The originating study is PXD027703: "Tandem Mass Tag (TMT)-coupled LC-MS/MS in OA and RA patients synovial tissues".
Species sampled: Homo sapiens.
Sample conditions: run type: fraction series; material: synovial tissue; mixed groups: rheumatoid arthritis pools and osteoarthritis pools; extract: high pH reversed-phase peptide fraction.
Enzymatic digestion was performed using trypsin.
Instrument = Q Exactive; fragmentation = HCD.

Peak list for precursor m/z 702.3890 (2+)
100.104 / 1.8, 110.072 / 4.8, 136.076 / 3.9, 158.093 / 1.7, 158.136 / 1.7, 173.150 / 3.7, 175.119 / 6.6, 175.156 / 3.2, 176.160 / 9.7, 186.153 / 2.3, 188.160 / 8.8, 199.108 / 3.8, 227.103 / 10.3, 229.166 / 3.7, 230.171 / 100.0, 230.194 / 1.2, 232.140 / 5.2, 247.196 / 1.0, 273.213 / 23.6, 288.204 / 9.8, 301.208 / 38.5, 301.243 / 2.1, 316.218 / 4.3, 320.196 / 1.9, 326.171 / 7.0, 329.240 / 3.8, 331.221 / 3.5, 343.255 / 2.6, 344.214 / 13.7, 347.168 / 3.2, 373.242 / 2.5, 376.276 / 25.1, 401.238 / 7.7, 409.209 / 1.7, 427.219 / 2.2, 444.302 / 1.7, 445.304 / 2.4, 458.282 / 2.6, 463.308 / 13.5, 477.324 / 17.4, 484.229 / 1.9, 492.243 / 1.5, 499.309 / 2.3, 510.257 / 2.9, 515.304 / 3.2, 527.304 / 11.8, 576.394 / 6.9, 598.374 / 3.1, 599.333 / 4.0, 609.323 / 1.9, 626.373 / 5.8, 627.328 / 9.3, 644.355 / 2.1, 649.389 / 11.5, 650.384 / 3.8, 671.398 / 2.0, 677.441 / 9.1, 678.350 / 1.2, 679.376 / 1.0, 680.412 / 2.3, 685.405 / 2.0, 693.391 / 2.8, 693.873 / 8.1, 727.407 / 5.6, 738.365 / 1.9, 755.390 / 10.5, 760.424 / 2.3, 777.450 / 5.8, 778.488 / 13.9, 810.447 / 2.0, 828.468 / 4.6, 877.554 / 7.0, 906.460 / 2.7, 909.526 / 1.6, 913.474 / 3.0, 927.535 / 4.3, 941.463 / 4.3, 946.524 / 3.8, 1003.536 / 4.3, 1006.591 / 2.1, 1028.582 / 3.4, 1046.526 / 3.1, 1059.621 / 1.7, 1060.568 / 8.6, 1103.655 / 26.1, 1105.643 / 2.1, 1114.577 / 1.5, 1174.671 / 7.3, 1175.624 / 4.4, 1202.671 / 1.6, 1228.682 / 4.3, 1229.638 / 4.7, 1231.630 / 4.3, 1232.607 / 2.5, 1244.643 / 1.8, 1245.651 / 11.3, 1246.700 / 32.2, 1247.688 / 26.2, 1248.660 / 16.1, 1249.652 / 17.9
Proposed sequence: [TMT6plex]-NGPEQWSK[TMT6plex] - 99%
Error: +1.7 ppm; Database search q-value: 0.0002; Protein match: Carbonic anhydrase 1 (CA1, P00915); Protein positions: 12-19; Organism: Homo sapiens
Ion assignments: y1 (376.28) | y2 (463.31) | y3 (649.39) | y4 (777.45) | y6 (1003.54) | y7 (1060.57) | b1 (344.21) | b2 (401.24) | b4 (627.33) | b5 (755.39) | b6 (941.46) | y2-H2O (445.30) | y4-NH3 (760.42) | b4-H2O (609.32) | b5-NH3 (738.37) | a1 (316.22) | a2 (373.24) | a4 (599.33) | a6 (913.47) | parent-H2O^2 (693.39) | parent-NH3^2 (693.87) | tag ion (230.17)
Looks chimeric with: [TMT6plex]-APEVTTVTK[TMT6plex]/2 at m/z 702.43, with y2 (477.32) | b3 (527.30) | y3 (576.39) | b4 (626.37) | y4 (677.44) | y5 (778.49) | b6 (828.47) | y6 (877.55) | b7 (927.54) | b8 (1028.58) | y8 (1103.66)